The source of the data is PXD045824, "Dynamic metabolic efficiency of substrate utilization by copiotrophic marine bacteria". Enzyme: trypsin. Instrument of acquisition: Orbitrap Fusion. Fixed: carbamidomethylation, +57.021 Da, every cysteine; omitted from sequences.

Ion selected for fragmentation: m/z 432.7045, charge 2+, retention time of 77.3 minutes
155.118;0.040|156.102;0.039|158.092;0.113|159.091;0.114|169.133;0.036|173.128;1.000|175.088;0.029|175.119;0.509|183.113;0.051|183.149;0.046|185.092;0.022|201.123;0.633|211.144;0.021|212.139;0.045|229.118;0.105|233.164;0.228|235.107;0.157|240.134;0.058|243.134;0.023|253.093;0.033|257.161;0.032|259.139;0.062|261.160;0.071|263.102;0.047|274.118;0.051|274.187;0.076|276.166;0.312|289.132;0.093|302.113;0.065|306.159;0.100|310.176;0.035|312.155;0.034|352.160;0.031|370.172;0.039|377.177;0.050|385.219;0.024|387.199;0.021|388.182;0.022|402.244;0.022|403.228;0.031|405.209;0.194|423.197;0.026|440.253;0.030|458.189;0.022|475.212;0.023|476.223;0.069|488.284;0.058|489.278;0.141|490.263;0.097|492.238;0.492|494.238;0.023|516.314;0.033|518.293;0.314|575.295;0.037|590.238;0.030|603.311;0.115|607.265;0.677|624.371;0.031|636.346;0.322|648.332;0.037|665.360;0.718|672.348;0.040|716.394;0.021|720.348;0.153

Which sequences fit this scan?
#1 ESGVSETR | strong
#2 GSIDWMR | very weak
Another sequence also explains some of the peaks.

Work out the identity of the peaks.
y(1)-NH3	158.092
y(1)	175.119
y(2)-NH3	259.139
y(2)	276.166
y(3)-H2O	387.199
y(3)-NH3	388.182
y(3)	405.209
y(4)-NH3	475.212
y(4)	492.238
y(6)	648.332

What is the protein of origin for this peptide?
Deoxyribodipyrimidine photo-lyase (HW564_11055, A0A850LI58, Ruegeria pomeroyi), residues 2 to 9.

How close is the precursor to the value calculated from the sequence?
Since the calculated m/z is 432.7065, the error works out to -4.7 ppm.

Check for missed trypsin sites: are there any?
Count: 0.

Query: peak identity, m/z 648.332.
Identity of m/z 648.332: y(6) - the last 6 residues (GVSETR), charge 1+.